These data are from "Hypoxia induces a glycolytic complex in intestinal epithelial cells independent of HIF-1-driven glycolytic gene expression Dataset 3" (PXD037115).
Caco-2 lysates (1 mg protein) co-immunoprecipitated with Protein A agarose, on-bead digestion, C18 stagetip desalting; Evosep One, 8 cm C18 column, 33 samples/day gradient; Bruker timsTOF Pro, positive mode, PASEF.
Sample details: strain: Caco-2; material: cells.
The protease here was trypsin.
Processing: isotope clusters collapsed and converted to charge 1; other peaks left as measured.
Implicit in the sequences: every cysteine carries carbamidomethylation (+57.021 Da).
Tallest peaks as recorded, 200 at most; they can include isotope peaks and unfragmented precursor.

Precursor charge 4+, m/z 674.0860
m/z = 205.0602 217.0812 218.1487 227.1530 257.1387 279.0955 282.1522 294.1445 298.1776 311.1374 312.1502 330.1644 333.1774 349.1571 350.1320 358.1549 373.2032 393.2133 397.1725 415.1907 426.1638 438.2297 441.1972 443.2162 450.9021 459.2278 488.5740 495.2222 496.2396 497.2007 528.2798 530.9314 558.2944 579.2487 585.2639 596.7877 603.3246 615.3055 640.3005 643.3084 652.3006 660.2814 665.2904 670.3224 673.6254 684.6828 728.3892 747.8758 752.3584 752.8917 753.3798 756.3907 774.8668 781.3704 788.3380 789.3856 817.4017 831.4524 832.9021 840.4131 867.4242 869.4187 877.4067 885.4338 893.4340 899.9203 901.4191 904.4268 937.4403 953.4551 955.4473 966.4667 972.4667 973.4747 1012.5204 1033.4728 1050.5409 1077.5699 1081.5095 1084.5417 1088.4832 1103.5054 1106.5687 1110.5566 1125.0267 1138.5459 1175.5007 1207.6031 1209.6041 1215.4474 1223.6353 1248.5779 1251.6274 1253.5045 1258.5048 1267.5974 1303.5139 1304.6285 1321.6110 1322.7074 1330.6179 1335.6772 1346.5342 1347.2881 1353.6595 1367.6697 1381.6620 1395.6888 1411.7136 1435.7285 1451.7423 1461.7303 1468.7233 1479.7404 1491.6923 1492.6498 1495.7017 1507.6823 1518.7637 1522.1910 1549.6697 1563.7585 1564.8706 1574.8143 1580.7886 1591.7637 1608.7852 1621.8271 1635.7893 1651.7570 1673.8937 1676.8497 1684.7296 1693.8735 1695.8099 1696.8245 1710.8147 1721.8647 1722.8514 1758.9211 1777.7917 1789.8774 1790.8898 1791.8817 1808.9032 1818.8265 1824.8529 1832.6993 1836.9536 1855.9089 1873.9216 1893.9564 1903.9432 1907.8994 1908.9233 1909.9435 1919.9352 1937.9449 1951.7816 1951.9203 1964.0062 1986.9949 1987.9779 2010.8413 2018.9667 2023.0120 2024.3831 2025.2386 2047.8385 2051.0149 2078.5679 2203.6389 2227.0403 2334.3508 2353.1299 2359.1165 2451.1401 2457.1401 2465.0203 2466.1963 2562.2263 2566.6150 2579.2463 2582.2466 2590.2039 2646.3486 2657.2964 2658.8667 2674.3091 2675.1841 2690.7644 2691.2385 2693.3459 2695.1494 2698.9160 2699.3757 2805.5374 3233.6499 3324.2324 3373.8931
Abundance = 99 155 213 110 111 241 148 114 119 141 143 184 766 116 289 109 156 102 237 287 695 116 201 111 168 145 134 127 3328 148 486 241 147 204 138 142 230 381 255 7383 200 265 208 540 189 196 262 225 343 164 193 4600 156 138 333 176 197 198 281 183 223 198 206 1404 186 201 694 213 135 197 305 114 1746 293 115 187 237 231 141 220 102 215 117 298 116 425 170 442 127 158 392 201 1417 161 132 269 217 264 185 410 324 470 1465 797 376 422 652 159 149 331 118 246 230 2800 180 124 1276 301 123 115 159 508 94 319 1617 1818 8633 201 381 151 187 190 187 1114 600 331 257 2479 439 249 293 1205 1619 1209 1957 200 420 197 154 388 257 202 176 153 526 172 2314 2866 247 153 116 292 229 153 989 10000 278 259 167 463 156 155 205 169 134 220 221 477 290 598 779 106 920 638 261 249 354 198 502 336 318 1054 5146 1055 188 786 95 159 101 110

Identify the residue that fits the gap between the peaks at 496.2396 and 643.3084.
Subtraction gives 147.0688, which matches the residue mass of phenylalanine (F) (147.0684).

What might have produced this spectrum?
INGKDSIEKEHVEEISELFYDAK
Confidence in the match: 99%

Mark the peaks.
218.15 y2 | 333.18 y3 | 496.24 y4 | 643.31 y5 | 756.39 y6 | 885.43 y7 | 443.22 y7^2 | 972.47 y8 | 2466.20 y21 | 528.28 b5 | 615.31 b6 | 728.39 b7 | 1251.63 b11 | 450.90 b12^3 | 1479.74 b13 | 1608.79 b14 | 1721.86 b15 | 1808.90 b16 | 1937.94 b17 | 2051.01 b18 | 867.42 y7-H2O | 955.45 y8-NH3 | 781.37 y13-H2O^2 | 2562.23 y22-H2O | 840.41 b8-NH3 | 1461.73 b13-H2O | 1591.76 b14-NH3 | 1790.89 b16-H2O | 1919.94 b17-H2O | 1223.64 a11 | 1451.74 a13 | 1580.79 a14 | 1693.87 a15 | 1909.94 a17 | 217.08 internal SE | 279.10 internal YD | 311.14 internal FY | 330.16 internal SIE | 350.13 internal YDA | 415.19 internal NGKD | 426.16 internal FYD | 495.22 internal EHVE | 497.20 internal FYDA | 973.47 y8 13C | 1791.88 b16-H2O 13C